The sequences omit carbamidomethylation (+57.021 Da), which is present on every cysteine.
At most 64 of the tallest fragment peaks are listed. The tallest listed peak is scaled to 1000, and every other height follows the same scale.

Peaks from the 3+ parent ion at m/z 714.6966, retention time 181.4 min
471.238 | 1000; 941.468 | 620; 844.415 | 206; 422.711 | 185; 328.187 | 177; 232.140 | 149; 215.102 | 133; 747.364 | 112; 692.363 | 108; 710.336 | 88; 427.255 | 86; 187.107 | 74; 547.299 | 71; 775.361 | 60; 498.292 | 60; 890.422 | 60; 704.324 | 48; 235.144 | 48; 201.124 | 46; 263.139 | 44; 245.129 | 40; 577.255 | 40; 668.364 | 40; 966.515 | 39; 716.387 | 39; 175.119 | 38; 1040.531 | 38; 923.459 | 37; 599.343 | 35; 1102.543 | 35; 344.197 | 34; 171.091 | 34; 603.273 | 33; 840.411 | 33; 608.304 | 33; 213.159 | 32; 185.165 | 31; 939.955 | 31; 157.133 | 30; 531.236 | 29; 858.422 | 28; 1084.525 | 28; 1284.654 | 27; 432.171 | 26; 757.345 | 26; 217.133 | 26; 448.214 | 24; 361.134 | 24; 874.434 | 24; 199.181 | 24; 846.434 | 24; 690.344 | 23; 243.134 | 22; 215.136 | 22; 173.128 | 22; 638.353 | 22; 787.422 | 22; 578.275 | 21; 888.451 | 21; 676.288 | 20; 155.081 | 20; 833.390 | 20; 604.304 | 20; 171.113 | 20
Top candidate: DVIVATGSDPFVPPGIETDGR, 99%
PTMs: none
Elemental formula: C94H148N24O33
Cleavages seen: 15 of 20
Observed mass: 2141.068 Da
Order not shown by the fragments: D1-V2, G7-D9, P10-F11, T18-D19
Peaks accounted for: 471.238 y9++ | 941.468 y9 | 844.415 y8 | 422.711 y8++ | 328.187 b3 | 232.140 y2 | 215.102 b2 | 747.364 y7 | 427.255 b4 | 187.107 a2 | 498.292 b5 | 245.129 internal-PF | 577.255 y5 | 175.119 y1 | 1040.531 y10 | 923.459 y9-H2O | 599.343 b6 | 1102.543 b11 | 344.197 internal-PFV | 840.411 b9-H2O | 213.159 internal-VI | 185.165 internal-VI-CO | 858.422 b9 | 1084.525 b11-H2O | 1284.654 y12 | 217.133 internal-PF-CO | 448.214 y4 | 361.134 internal-TGSD | 690.344 y6 | 243.134 internal-IE | 638.353 b7-H2O | 155.081 internal-PG | 171.113 internal-VA

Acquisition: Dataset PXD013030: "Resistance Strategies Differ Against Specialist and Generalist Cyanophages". Sample details: organism: Synechococcus; treatment: cyanophage infection. Digestion: trypsin. These are HCD spectra acquired on Q Exactive.